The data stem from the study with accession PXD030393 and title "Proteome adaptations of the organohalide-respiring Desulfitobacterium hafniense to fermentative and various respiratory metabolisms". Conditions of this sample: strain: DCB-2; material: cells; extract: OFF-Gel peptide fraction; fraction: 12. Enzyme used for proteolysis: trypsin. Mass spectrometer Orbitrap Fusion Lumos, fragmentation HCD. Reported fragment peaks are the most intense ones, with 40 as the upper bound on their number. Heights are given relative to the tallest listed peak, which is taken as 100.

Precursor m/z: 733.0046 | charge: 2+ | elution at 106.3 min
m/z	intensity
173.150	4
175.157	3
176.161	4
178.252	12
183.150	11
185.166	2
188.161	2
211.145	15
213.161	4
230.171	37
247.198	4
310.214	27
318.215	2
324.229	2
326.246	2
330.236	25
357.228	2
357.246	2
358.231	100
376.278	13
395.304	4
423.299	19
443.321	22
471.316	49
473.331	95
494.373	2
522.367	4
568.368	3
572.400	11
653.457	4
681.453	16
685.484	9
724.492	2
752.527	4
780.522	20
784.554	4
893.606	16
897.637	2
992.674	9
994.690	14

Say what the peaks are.
y1 at 376.278, y2 at 473.331, y3 at 572.400, y4 at 685.484, y5 at 784.554, y6 at 897.637, y7 at 994.690, b1 at 358.231, b2 at 471.316, b3 at 568.368, b4 at 681.453, b5 at 780.522, b6 at 893.606, b7 at 992.674, a1 at 330.236, a2 at 443.321, a4 at 653.457, a5 at 752.527, p-NH3++ at 724.492, int(IP-CO) at 183.150, int(IV-CO) at 185.166, int(IP) at 211.145, int(IV) at 213.161, int(PIV) at 310.214, int(IPI) at 324.229, int(IVL) at 326.246, int(IPIV) at 423.299, int(PIVLV) at 522.367, intact tag at 230.171

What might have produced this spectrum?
{"(+229.16)-QIPIVLVPK(+229.16)": "99%"}

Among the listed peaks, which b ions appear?
b1, b2, b3, b4, b5, b6 and b7.